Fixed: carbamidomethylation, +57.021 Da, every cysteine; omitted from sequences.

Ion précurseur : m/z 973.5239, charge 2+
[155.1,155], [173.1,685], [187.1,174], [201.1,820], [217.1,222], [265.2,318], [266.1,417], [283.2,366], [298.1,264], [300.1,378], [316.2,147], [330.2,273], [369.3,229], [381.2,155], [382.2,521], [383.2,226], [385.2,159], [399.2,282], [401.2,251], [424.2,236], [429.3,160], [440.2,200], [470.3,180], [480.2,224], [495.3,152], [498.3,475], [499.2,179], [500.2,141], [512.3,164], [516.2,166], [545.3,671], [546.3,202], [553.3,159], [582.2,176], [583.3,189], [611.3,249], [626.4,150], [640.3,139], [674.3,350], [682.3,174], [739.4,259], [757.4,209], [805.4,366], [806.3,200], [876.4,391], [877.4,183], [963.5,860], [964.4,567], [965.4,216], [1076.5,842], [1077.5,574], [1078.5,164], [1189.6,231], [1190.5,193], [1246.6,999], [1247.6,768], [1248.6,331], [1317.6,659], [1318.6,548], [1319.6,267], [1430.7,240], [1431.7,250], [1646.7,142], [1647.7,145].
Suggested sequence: SIVSELAGLLSAMEYVQK(+8.01)
Confidence in the match: 99%
PTMs: a heavy SILAC label on K18
Molecular formula: C80[13C]6H144N18[15N]2O28S
Precursor mass error: +0.6 ppm
Matched intensity: 71%
Bond coverage: 15 of 17
Protein: Signal transducer and activator of transcription 3 (STAT3, P40763)
Protein's organism: Homo sapiens
Peaks accounted for:
[155.1,155] y1, [173.1,685] a2, [187.1,174] none, [201.1,820] b2, [217.1,222] none, [265.2,318] y2-H2O, [266.1,417] y2-NH3, [283.2,366] y2, [298.1,264] none, [300.1,378] b3, [316.2,147] none, [330.2,273] none, [369.3,229] b4-H2O, [381.2,155] none, [382.2,521] y3, [383.2,226] none, [385.2,159] none, [399.2,282] none, [401.2,251] none, [424.2,236] none, [429.3,160] none, [440.2,200] none, [470.3,180] none, [480.2,224] none, [495.3,152] none, [498.3,475] b5-H2O, [499.2,179] b5-H2O 13C, [500.2,141] none, [512.3,164] none, [516.2,166] b5, [545.3,671] y4, [546.3,202] y4 13C, [553.3,159] none, [582.2,176] none, [583.3,189] none, [611.3,249] b6-H2O, [626.4,150] none, [640.3,139] none, [674.3,350] y5, [682.3,174] b7-H2O, [739.4,259] b8-H2O, [757.4,209] b8, [805.4,366] y6, [806.3,200] y6 13C, [876.4,391] y7, [877.4,183] y7 13C, [963.5,860] y8, [964.4,567] none, [965.4,216] none, [1076.5,842] y9, [1077.5,574] y9 13C, [1078.5,164] none, [1189.6,231] y10, [1190.5,193] y10 13C, [1246.6,999] y11, [1247.6,768] y11 13C, [1248.6,331] none, [1317.6,659] y12, [1318.6,548] y12 13C, [1319.6,267] none, [1430.7,240] y13, [1431.7,250] y13 13C, [1646.7,142] y15, [1647.7,145] y15 13C.

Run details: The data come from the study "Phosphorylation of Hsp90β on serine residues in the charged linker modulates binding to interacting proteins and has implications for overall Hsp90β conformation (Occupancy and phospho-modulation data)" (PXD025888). Sample organism: Homo sapiens. What were the spectra measured on? Orbitrap Fusion. The fragment scans are low resolution (about ±0.5 m/z).